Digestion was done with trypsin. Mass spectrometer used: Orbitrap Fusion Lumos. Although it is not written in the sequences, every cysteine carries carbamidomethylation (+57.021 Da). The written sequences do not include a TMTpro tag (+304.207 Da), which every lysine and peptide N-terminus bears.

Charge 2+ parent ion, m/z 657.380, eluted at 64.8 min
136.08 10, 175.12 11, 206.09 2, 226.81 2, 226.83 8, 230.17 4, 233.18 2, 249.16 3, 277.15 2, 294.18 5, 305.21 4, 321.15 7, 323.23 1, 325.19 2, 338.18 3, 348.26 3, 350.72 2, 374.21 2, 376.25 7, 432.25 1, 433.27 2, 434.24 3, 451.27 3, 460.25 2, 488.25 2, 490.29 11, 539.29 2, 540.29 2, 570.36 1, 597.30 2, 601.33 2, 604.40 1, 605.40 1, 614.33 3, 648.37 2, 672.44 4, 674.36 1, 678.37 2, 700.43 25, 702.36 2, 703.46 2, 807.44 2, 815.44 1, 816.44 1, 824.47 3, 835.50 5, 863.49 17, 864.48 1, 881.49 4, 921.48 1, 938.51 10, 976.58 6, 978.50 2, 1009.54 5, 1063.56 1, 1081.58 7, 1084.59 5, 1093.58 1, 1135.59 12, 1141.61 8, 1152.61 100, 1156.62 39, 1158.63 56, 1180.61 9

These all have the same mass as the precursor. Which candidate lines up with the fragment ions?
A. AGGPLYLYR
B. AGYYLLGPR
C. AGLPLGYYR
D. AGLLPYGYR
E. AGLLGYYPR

(A)
b and y ions matched in the spectrum: 13 for A, 5 for B, 7 for C, 7 for D and 5 for E.

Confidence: 99%
Ions assigned: 136.08 -> imm(Y), 175.12 -> y1, 305.21 -> tag ion, 321.15 -> y2-NH3, 325.19 -> int. GGPL, 338.18 -> y2, 348.26 -> a1, 374.21 -> int. PLY, 376.25 -> b1, 433.27 -> b2, 434.24 -> y3-NH3, 451.27 -> y3, 490.29 -> b3, 597.30 -> y4-NH3, 614.33 -> y4, 648.37 -> p-H2O++, 672.44 -> a5, 700.43 -> b5, 807.44 -> y6-NH3, 824.47 -> y6, 835.50 -> a6, 863.49 -> b6, 881.49 -> y7, 921.48 -> y8-NH3, 938.51 -> y8, 976.58 -> b7